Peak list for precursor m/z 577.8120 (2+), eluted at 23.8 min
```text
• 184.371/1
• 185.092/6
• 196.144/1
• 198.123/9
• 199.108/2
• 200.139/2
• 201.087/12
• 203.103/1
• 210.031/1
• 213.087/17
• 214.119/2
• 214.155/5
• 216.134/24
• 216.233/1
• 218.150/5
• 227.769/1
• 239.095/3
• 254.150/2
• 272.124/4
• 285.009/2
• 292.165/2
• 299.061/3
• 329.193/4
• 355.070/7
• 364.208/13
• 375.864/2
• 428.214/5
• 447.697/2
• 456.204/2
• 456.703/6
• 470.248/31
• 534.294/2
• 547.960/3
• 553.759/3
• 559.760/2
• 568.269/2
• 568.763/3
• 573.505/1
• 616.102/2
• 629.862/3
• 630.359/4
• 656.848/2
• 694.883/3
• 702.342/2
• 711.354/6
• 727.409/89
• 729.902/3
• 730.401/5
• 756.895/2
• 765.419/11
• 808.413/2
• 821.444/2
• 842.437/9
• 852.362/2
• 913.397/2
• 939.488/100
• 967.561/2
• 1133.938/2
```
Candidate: SKPDPSTLGPR (near certain, 99%)
Modifications: none; Monoisotopic mass: 1153.6091 Da; Share of listed intensity explained: 70%; Order not shown by the fragments: S6-L8, G9-R11
Explained peaks:
```text
• 184.371/1 [unknown]
• 185.092/6 [internal-PS]
• 196.144/1 [unknown]
• 198.123/9 [b2-H2O]
• 199.108/2 [b2-NH3]
• 200.139/2 [unknown]
• 201.087/12 [unknown]
• 203.103/1 [unknown]
• 210.031/1 [unknown]
• 213.087/17 [internal-PD]
• 214.119/2 [unknown]
• 214.155/5 [unknown]
• 216.134/24 [b2]
• 216.233/1 [unknown]
• 218.150/5 [unknown]
• 227.769/1 [unknown]
• 239.095/3 [unknown]
• 254.150/2 [unknown]
• 272.124/4 [unknown]
• 285.009/2 [unknown]
• 292.165/2 [unknown]
• 299.061/3 [unknown]
• 329.193/4 [y3]
• 355.070/7 [unknown]
• 364.208/13 [y7++]
• 375.864/2 [unknown]
• 428.214/5 [b4]
• 447.697/2 [unknown]
• 456.204/2 [unknown]
• 456.703/6 [unknown]
• 470.248/31 [y9++]
• 534.294/2 [y10++]
• 547.960/3 [unknown]
• 553.759/3 [unknown]
• 559.760/2 [unknown]
• 568.269/2 [unknown]
• 568.763/3 [unknown]
• 573.505/1 [unknown]
• 616.102/2 [unknown]
• 629.862/3 [unknown]
• 630.359/4 [y6]
• 656.848/2 [unknown]
• 694.883/3 [unknown]
• 702.342/2 [unknown]
• 711.354/6 [unknown]
• 727.409/89 [y7]
• 729.902/3 [unknown]
• 730.401/5 [unknown]
• 756.895/2 [unknown]
• 765.419/11 [unknown]
• 808.413/2 [b8-H2O]
• 821.444/2 [unknown]
• 842.437/9 [y8]
• 852.362/2 [unknown]
• 913.397/2 [unknown]
• 939.488/100 [y9]
• 967.561/2 [unknown]
• 1133.938/2 [unknown]
```

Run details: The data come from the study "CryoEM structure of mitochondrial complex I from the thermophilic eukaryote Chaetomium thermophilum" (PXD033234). Species sampled: Thermochaetoides thermophila. Sample conditions: material: purified mitochondrial complex I. The protein sample was treated with trypsin for digestion. The spectra come from Orbitrap Fusion Lumos, and fragmentation was by HCD.